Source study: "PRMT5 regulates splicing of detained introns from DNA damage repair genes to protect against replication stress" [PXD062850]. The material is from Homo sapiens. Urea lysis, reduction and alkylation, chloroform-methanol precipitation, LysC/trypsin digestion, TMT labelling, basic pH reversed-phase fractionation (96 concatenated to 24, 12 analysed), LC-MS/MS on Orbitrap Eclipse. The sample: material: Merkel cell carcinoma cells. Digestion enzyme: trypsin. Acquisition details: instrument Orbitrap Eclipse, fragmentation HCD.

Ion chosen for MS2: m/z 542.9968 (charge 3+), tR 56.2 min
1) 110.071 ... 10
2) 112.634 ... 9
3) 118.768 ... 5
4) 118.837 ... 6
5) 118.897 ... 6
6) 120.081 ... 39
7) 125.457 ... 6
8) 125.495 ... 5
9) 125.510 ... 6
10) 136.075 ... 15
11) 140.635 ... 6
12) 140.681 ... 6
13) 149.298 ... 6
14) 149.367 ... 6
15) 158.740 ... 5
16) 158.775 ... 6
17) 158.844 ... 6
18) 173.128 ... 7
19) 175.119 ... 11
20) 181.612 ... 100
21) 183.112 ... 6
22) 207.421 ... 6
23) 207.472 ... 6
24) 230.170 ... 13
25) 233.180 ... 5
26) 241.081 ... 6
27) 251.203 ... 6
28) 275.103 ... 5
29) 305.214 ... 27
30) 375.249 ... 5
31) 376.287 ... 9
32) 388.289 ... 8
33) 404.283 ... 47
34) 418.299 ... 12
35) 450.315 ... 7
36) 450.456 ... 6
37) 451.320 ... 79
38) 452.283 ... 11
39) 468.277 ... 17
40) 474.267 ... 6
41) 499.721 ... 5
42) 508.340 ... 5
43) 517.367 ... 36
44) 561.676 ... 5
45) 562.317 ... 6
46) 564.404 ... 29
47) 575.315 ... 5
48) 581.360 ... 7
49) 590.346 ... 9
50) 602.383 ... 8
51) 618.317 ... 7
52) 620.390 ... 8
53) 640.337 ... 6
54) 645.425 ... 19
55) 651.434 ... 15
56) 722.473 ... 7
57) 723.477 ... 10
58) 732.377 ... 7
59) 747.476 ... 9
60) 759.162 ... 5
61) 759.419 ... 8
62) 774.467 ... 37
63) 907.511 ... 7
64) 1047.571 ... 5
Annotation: y_1 at 451.320, y_2 at 564.404, y_3 at 651.434, y_4 at 722.473, b_1 at 404.283, b_2 at 517.367, b_3 at 645.425, b_4 at 774.467, a_1 at 376.287, intact tag at 305.214
Putative IDs:
1. [+304.2071]-VLQEMASLK[+304.2071] - 0.99
Mass error: +0.9 ppm
Bond coverage: 8 of 8
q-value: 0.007
Taxon: Homo sapiens
Residues whose order the peaks leave open: none